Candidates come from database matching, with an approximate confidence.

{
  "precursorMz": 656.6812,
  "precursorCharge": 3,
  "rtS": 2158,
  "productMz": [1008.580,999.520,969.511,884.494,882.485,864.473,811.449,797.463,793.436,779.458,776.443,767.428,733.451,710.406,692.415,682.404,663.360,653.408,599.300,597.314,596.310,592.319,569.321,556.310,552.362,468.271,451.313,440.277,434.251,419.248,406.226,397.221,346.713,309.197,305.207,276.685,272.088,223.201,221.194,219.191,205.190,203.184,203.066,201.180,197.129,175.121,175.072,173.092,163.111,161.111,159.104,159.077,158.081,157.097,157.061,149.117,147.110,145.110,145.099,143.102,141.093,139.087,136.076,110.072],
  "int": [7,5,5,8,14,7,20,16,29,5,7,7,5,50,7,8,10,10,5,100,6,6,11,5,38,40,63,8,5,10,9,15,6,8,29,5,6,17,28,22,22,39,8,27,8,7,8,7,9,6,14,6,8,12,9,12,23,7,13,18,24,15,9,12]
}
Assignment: [iTRAQ8plex]-YEITASN[Deamidated]SSGTTK[iTRAQ8plex]
Match probability: 95%
Close rivals: n/a
Mods: an iTRAQ 8-plex tag on the N-terminus, deamidation on N7 and an iTRAQ 8-plex tag on K13 | Calculated monoisotopic mass: 1967.0309 Da | Share of listed intensity explained: 51% | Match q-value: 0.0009 | Residues the ladder does not order: S9-G10
Marked peaks:
  136.076 Y immonium
  157.061 int. SS-H2O
  159.077 int. AS
  173.092 int. TA
  175.072 int. SS
  203.066 int. SN[Deamidated]
  276.685 y2 2+
  346.713 y4-H2O 2+
  440.277 a1
  451.313 y1
  468.271 b1
  552.362 y2
  569.321 a2
  597.314 b2
  653.408 y3
  682.404 a3
  692.415 y4-H2O
  710.406 b3
  779.458 y5-H2O
  793.436 b4-H2O
  797.463 y5
  811.449 b4
  864.473 b5-H2O
  882.485 b5
  884.494 y6
  969.511 b6
  999.520 y7

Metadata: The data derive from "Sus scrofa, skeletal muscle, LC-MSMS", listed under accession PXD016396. The sample was sourced from Sus scrofa domesticus. The sample: run type: fraction series; strain: Duroc x Landrace x Large White crossbred; material: longissimus dorsi skeletal muscle; multiplexed diets: control (1.31% lysine), lysine deficiency (0.83% lysine), lysine rescue, pooled reference; fraction: 8. Enzymatic digestion was performed using trypsin. Instrument used: Orbitrap Fusion. Fragmentation used: HCD.